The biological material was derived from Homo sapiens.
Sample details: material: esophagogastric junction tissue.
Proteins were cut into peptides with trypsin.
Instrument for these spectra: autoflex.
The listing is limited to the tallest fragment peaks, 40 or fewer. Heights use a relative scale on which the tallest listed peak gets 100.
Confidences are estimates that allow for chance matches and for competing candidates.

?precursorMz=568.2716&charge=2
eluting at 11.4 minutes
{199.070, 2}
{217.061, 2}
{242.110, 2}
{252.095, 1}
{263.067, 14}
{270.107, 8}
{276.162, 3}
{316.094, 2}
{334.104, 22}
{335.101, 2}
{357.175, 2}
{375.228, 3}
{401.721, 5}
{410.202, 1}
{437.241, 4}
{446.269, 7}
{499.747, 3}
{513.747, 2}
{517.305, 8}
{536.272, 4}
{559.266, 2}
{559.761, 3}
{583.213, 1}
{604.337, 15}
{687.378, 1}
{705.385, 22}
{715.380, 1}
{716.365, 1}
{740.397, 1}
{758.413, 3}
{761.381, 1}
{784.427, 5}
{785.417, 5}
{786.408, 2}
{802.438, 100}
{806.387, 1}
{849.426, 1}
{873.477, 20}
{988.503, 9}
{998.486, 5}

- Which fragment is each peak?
  276.16 is y2 +TR, 375.23 is y3 +V, 446.27 is y4 +A, 517.31 is y5 +A, 604.34 is y6 +S, 705.39 is y7 +T, 802.44 is y8 +P, 401.72 is y8²⁺, 873.48 is y9 +A, 437.24 is y9²⁺, 988.50 is y10 +D, 263.07 is b2 +M(+15.99)D, 334.10 is b3 +A, 687.38 is y7-H2O, 784.43 is y8-H2O, 785.42 is y8-NH3, 199.07 is b2-CH4SO, 270.11 is b3-CH4SO, 316.09 is b3-H2O, 536.27 is parent-CH4SO²⁺, 559.27 is parent-H2O²⁺, 559.76 is parent-NH3²⁺, 357.18 is APTS internal

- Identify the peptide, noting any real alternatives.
  M(+15.99)DAPTSAAVTR
Match probability: 99%

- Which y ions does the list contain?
  y2, y3, y4, y5, y6, y7, y8, y9 and y10.